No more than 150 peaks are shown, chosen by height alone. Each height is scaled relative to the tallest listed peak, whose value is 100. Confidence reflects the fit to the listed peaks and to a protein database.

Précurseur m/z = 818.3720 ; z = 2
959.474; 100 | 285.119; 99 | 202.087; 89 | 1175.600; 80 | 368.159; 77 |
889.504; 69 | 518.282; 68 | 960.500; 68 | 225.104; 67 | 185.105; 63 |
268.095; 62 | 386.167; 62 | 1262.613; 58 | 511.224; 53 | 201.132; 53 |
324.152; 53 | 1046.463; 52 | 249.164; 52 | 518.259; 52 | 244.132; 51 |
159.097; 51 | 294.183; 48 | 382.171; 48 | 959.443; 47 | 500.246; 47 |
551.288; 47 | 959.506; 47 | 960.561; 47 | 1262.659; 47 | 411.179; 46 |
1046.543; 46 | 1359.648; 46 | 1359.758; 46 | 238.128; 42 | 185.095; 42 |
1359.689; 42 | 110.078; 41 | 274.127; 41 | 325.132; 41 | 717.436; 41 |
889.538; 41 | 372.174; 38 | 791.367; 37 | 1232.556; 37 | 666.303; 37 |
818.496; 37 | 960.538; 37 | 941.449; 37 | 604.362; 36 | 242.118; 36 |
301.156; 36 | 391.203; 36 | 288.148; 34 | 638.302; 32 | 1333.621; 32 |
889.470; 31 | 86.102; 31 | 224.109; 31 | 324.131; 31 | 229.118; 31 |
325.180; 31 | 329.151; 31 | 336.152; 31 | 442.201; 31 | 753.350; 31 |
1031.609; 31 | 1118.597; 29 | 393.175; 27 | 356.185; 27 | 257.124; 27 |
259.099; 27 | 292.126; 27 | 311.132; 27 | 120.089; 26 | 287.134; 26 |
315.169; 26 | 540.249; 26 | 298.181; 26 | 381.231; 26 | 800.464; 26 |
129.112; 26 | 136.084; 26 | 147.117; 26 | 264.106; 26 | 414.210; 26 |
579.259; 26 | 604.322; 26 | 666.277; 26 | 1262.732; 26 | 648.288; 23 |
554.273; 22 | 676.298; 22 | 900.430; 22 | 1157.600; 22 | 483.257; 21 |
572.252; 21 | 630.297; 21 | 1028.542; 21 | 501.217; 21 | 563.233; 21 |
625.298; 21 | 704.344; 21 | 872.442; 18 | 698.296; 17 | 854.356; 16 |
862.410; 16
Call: SNTTWSPASWHSFK (high, 99%)
Chemical formula: C75H102N20O22
Theoretical neutral mass: 1634.7478 Da
Matched intensity: 19%
Cleavages seen: 11 of 13
What each peak is:
147.117: y1
202.087: b2
285.119: b3-H2O
294.183: y2
386.167: b4-H2O
500.246: y4-H2O
518.282: y4
572.252: b5-H2O
704.344: y5
791.367: y6
862.410: y7
941.449: y8-H2O
959.474: y8
1046.543: y9
1232.556: y10
1333.621: y11
Probable co-eluting peptide: YLPSGSAAATIGLATSR (2+), giving b5 518.259, y7 717.436, y9 889.504, y10 960.561, y14 1262.659

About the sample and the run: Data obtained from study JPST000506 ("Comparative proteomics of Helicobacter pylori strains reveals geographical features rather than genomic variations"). Sample conditions: organism: Helicobacter pylori. Proteolysis: trypsin.